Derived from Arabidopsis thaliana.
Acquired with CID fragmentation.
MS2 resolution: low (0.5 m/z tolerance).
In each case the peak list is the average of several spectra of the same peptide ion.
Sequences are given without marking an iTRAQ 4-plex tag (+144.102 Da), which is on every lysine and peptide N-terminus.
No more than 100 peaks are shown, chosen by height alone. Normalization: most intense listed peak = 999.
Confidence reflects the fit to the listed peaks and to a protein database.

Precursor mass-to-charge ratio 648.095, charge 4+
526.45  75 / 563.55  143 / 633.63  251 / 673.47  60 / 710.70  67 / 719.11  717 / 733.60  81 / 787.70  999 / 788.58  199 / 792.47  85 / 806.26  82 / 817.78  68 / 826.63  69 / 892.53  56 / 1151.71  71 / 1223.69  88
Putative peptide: NIDATMILHDVPFTEDKVSR, 0.90
PTMs: only the fixed ones; Formula: C108[13C]6H185N29[15N]2O35S; Monoisotopic mass: 2588.3512 Da; Share of listed intensity explained: 68%; From protein: 4-hydroxy-3-methylbut-2-en-1-yl diphosphate synthase (ferredoxin), chloroplastic (ISPG, F4K0E8); Order taken from the database: N1-L8, D10-P12, F13-D16, K17-R20
What each peak is: y8²⁺ = 563.55, y4 = 633.63, y11²⁺ = 719.11, y12²⁺ = 787.70